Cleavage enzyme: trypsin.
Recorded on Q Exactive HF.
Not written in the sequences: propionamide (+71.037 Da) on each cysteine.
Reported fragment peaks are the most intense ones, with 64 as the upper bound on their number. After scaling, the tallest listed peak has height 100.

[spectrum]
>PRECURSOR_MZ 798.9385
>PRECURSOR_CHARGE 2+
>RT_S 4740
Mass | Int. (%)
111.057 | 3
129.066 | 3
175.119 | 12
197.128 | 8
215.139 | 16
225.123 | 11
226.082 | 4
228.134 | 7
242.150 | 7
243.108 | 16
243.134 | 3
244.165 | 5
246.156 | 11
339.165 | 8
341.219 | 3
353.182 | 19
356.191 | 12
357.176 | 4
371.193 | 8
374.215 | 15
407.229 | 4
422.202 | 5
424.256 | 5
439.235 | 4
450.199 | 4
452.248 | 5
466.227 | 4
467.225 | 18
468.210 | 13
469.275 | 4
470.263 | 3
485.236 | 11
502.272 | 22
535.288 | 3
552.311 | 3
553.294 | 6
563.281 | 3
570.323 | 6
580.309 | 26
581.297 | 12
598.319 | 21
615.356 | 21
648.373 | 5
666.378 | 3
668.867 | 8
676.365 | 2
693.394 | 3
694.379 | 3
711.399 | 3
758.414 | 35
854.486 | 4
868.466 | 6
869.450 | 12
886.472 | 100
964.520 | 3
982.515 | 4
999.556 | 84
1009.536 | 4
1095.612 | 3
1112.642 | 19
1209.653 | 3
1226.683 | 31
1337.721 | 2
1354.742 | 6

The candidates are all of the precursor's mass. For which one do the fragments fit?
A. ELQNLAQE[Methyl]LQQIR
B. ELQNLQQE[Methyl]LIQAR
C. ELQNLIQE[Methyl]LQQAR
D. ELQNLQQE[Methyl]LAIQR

C fits best. b and y ions matched in the spectrum: 9 for A, 11 for B, 18 for C and 9 for D.

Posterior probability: 0.90
Interpreted peaks: 175.119: y(1)+; 246.156: y(2)+; 374.215: y(3)+; 502.272: y(4)+; 615.356: y(5)+; 758.414: y(6)+; 886.472: y(7)+; 999.556: y(8)+; 1112.642: y(9)+; 1226.683: y(10)+; 1354.742: y(11)+; 243.134: b(2)+; 371.193: b(3)+; 485.236: b(4)+; 598.319: b(5)+; 711.399: b(6)+; 982.515: b(8)+; 1095.612: b(9)+; 868.466: y(7)-H2O+; 869.450: y(7)-NH3+; 1209.653: y(10)-NH3+; 1337.721: y(11)-NH3+; 668.867: y(11)-H2O++; 225.123: b(2)-H2O+; 353.182: b(3)-H2O+; 467.225: b(4)-H2O+; 468.210: b(4)-NH3+; 580.309: b(5)-H2O+; 581.297: b(5)-NH3+; 693.394: b(6)-H2O+; 694.379: b(6)-NH3+; 215.139: a(2)+; 570.323: a(5)+; 228.134: internal-NL; 242.150: internal-LQ; 243.108: internal-QN; 341.219: internal-NLI; 356.191: internal-LQN; 469.275: internal-LQNL